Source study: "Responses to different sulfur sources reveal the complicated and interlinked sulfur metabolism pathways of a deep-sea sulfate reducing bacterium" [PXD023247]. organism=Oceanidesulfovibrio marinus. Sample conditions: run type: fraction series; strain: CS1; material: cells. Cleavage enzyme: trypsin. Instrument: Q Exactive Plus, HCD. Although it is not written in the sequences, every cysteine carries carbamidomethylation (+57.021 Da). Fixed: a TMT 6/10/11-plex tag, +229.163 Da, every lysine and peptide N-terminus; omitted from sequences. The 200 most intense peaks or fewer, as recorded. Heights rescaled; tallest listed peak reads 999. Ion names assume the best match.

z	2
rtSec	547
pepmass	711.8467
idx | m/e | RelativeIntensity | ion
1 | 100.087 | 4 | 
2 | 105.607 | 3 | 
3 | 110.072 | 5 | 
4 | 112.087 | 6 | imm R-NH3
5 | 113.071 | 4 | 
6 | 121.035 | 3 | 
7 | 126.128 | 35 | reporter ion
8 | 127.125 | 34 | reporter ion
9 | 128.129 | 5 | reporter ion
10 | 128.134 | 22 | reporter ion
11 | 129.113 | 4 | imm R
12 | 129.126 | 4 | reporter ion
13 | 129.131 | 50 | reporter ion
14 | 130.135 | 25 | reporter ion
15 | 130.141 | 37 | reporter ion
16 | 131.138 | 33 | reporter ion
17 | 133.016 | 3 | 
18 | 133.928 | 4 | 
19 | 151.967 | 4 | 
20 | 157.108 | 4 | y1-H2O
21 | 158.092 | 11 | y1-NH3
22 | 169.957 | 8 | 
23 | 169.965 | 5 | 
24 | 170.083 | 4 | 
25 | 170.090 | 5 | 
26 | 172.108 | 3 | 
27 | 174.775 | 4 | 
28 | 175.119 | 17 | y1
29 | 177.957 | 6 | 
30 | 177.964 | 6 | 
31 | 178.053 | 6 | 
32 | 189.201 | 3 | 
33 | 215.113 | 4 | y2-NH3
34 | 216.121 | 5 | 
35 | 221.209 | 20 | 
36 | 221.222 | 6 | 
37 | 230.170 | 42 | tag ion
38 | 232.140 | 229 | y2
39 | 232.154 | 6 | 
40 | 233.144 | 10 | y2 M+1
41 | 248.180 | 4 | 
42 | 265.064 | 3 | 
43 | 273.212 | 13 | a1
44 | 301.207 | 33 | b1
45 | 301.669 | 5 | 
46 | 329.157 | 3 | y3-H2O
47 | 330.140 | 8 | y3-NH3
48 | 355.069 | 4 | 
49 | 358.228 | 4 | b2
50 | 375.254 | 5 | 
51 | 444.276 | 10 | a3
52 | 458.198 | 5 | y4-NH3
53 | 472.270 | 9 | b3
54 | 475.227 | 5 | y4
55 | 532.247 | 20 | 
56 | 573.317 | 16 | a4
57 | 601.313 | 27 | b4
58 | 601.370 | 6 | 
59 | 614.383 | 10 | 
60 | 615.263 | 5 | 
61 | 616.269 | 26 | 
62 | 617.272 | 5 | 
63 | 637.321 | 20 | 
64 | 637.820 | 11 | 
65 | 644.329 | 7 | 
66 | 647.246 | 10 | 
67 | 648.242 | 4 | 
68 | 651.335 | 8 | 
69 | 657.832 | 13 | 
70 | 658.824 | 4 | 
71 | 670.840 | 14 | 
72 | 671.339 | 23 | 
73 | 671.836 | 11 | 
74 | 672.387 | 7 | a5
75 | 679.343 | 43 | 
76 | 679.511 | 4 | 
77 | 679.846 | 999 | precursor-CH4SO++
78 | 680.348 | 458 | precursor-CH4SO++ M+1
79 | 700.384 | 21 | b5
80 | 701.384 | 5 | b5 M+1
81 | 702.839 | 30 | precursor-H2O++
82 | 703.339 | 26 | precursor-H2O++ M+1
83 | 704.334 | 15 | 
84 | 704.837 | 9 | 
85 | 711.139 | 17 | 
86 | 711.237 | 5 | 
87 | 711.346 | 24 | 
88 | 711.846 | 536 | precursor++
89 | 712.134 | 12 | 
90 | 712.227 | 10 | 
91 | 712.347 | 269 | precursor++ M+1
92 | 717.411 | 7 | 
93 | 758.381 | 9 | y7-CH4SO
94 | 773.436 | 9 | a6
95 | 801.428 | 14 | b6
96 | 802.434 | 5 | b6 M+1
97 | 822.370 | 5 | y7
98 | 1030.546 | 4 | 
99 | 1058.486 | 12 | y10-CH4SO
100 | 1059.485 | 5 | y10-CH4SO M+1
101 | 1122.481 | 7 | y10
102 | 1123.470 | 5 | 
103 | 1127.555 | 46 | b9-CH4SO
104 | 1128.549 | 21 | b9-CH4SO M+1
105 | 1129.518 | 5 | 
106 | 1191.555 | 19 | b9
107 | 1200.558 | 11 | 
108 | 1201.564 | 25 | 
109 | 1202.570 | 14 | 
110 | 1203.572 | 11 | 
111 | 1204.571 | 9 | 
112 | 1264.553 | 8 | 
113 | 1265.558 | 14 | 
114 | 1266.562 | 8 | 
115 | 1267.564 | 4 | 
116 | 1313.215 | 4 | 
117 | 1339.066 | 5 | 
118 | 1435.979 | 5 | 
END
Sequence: AGNEVTM(+15.99)QDGR
Assignment confidence: high, 99%
Mods: oxidation on M7 | Monoisotopic mass: 1421.6772 Da | Precursor mass error: +1.2 ppm | Backbone bonds with an ion: 9 of 10 | Source protein: Acetyl-coenzyme A synthetase (acs, A0ABX6NI47)